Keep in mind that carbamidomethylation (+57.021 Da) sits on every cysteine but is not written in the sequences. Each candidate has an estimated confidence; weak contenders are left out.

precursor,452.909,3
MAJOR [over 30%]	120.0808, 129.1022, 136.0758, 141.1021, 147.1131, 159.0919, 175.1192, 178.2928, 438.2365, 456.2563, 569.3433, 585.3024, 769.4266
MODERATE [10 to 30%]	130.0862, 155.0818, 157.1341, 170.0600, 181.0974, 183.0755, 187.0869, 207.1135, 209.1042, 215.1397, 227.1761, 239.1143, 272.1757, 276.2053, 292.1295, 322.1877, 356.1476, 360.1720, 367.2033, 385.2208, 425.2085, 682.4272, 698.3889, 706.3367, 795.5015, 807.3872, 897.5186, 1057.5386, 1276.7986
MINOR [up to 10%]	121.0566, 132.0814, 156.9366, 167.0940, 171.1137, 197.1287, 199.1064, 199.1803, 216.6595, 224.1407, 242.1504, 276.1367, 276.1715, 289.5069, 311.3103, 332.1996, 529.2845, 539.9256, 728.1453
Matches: {"LWCKAIFAGYK": "98%"}
PTMs: only the fixed ones
Formula: C66H97N15O14S
Explained intensity: 48%
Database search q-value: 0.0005
Protein's organism: Mus musculus
Precursor neutral mass: 1355.705 Da
Order taken from the database: L1-W2, G9-Y10
Matched peaks: 120.0808 immonium F | 129.1022 y1-H2O | 130.0862 y1-NH3 | 136.0758 immonium Y | 147.1131 y1 | 159.0919 immonium W | 272.1757 a2 | 276.1367 int(FAG) | 292.1295 int(AGY) | 332.1996 int(AIF) | 360.1720 int(CKA) | 367.2033 y3 | 385.2208 y7(2+) | 438.2365 y4 | 529.2845 y9(2+) | 585.3024 y5 | 698.3889 y6 | 769.4266 y7 | 897.5186 y8 | 1057.5386 y9

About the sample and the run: The study's record names Homo sapiens and Mus musculus. Sample conditions: material: testis lysate; treatment: control IgG pull-down. The enzyme used for digestion was trypsin. Instrument for these spectra: Orbitrap Fusion Lumos. Note that fragments of known charge are reported as if singly charged.